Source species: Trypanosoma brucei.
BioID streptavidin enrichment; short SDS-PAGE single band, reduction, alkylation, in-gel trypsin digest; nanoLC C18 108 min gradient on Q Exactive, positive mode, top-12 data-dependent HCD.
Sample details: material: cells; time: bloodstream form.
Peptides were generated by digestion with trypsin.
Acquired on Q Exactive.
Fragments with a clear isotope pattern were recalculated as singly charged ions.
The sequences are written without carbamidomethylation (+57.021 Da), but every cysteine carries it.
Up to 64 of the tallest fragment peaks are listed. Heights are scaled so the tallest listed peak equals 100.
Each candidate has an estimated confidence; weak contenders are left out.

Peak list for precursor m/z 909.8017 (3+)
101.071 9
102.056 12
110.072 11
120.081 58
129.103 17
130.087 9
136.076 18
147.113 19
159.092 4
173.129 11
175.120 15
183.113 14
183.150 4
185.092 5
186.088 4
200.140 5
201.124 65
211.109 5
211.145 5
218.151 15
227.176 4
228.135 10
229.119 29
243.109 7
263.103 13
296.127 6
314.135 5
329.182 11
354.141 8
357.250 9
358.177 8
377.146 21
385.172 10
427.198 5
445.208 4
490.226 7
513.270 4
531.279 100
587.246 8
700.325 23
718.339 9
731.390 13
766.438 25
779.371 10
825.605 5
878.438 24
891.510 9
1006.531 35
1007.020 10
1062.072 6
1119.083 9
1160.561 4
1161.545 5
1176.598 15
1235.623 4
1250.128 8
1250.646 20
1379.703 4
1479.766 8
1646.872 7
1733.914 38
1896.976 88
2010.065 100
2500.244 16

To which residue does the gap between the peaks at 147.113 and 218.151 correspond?
The gap comes to 71.038. The residue that fits is alanine (A), residue mass 71.037.

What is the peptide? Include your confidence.
EVFDNILYSDLRFPSTVSIPSEAK
Chance of being right: 99%

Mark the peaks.
147.113,y1
218.151,y2
531.279,y5
731.390,y7
766.438,y14^2+
1646.872,y15
1733.914,y16
1896.976,y17
2010.065,y18
1062.072,y19^2+
1119.083,y20^2+
1176.598,y21^2+
1250.128,y22^2+
229.119,b2
718.339,b6
129.103,y1-H2O
130.087,y1-NH3
200.140,y2-H2O
329.182,y3-H2O
513.270,y5-H2O
211.109,b2-H2O
358.177,b3-H2O
587.246,b5-H2O
700.325,b6-H2O
102.056,a1
201.124,a2
183.150,internal IP-CO
185.092,internal PS
211.145,internal IP
227.176,internal IL
228.135,internal NI
263.103,internal FD
296.127,internal PSE-H2O
314.135,internal PSE
377.146,internal FDN
385.172,internal PSEA
120.081,imm F
136.076,imm Y

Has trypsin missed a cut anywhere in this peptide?
It contains 1, located after R12.

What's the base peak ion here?
The identity of the m/z 531.279 peak is y5: the last 5 residues (PSEAK), charge 1+.